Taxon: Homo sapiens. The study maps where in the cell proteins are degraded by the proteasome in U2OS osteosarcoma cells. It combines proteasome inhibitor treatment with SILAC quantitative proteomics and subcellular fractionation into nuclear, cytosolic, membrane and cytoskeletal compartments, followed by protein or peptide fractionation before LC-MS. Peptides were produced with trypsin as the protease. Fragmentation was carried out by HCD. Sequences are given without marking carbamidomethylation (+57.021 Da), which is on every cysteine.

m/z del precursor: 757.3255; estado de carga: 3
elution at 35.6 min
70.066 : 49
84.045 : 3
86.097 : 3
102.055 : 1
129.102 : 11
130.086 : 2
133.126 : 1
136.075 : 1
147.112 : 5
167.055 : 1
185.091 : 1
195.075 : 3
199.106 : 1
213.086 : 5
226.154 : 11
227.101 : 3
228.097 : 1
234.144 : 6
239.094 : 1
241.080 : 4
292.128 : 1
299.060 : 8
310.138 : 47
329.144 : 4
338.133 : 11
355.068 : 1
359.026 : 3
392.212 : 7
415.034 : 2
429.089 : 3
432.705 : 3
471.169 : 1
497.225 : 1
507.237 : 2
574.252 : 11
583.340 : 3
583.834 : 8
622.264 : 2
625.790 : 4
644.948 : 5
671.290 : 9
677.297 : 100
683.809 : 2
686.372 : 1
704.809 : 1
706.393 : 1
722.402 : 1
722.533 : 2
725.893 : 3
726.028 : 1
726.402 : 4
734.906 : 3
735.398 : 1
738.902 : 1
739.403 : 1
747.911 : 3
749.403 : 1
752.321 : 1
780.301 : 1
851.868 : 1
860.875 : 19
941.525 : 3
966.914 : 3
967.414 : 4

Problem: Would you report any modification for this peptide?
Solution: Yes, as follows: cyclisation to pyroglutamate on the N-terminus.

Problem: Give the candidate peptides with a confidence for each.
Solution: [-17.0265]-QEPPDPEEDKEENKDDSASK 99%

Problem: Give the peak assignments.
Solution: y1 = 147.112 | y2 = 234.144 | y4 = 392.212 | y5 = 507.237 | y6 = 622.264 | y8++ = 432.705 | y9++ = 497.225 | y11++ = 625.790 | y15++ = 860.875 | y17++ = 966.914 | y17+++ = 644.948 | y18+++ = 677.297 | b2 = 241.080 | b3 = 338.133 | y1-H2O = 129.102 | y1-NH3 = 130.086 | y15-H2O++ = 851.868 | a1 = 84.045 | a2 = 213.086 | a3 = 310.138 | int EP-CO = 199.106 | int EP = 227.101 | int DPEE = 471.169 | immonium P = 70.066 | immonium E = 102.055 | y17++ 13C = 967.414